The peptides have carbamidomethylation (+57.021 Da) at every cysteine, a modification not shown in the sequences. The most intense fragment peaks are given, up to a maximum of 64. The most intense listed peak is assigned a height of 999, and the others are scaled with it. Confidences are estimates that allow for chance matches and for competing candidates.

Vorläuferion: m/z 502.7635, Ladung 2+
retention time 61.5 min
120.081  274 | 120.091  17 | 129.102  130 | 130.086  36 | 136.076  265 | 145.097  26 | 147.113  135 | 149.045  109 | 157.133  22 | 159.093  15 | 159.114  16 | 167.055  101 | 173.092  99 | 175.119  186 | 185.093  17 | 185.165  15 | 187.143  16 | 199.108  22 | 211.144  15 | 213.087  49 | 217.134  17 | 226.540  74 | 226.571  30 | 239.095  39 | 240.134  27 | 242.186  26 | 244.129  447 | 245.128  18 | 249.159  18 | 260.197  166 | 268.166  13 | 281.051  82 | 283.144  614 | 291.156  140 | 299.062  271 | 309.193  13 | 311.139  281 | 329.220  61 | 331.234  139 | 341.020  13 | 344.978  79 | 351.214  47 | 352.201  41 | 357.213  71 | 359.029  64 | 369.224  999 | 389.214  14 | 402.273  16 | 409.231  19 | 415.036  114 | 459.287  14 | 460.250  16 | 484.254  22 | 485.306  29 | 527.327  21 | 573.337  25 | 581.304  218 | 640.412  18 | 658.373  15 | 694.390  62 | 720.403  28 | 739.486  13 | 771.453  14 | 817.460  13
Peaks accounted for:
m/z 175.12: y1 +R
m/z 369.22: y3 +PP
m/z 484.25: y4 +D
m/z 581.30: y5 +P
m/z 291.16: y5++
m/z 694.39: y6 +I
m/z 311.14: b2 +FY
m/z 351.21: y3-H2O
m/z 352.20: y3-NH3
m/z 283.14: a2
m/z 185.09: PD-CO internal
m/z 211.14: IP internal
m/z 213.09: PD internal
m/z 120.08: imm. F
m/z 136.08: imm. Y
Rank 1: FYIPDPPR (secure)
Elemental formula: C49H69N11O12 | Theoretical neutral mass: 1003.5127 Da | Precursor error: -0.3 ppm | Explained intensity: 54% | Cleavages seen: 5 of 7 | From protein: Outer membrane protein beta-barrel domain-containing protein (CBS1_07885, A0ABX5QT00) | Protein positions: 136-143 | Species: Fervidobacterium changbaicum | Measured neutral mass: 1003.512 Da | Order taken from the database: F1-Y2

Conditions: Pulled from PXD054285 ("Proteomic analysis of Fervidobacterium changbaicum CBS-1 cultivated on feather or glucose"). Material from Fervidobacterium changbaicum was analysed. Digestion was done with trypsin. Measured on Orbitrap Exploris 480.